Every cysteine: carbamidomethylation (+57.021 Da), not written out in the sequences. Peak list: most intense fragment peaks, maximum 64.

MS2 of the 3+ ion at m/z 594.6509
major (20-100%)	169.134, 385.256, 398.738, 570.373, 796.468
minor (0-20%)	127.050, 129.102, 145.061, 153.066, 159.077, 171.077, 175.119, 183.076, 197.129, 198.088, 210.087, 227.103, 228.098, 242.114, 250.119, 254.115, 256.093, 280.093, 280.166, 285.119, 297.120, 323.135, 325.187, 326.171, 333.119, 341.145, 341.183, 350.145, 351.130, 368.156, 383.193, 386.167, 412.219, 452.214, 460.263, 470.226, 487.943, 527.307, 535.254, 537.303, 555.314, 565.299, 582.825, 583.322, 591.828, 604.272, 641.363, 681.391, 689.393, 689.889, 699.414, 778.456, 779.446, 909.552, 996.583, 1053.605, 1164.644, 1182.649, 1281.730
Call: GSASTPVQ[Deamidated]GSIPEGKPLR 0.99
Modified residues: deamidation on Q8
Explained intensity: 77%
Bonds covered: 12 of 17
From protein: Arf-GAP domain and FG repeat-containing protein 2 (AGFG2, O95081)
Protein positions: 159-176
Organism: Homo sapiens
Observed mass: 1780.931 Da
Residues whose order the peaks leave open: G1-S2, A3-T5, G14-K15, P16-L17
Peak labels: y7 796.468; y7²⁺ 398.738; int. PV-CO 169.134; y5 570.373; y3 385.256; y13²⁺ 689.889; y10 1053.605; y11 1182.649; b3-H2O 198.088; int. PV 197.129; y11²⁺ 591.828; y8 909.552; int. PVQ[Deamidated] 326.171; y6 699.414; int. PEGK 412.219; int. PE 227.103; b5-H2O 386.167; int. PVQ[Deamidated]G 383.193; y1 175.119; b2 145.061; int. PVQ[Deamidated]GS 470.226; y11-H2O²⁺+i 583.322; y11-H2O²⁺ 582.825; y7-NH3 779.446; y9 996.583; y10²⁺ 527.307; y11-H2O 1164.644; int. SA 159.077; y12²⁺ 641.363; b4-H2O 285.119; y7-H2O 778.456; b2-H2O 127.050

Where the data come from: The specimen is from Homo sapiens. Digestion: trypsin. Ion dissociation was performed by HCD.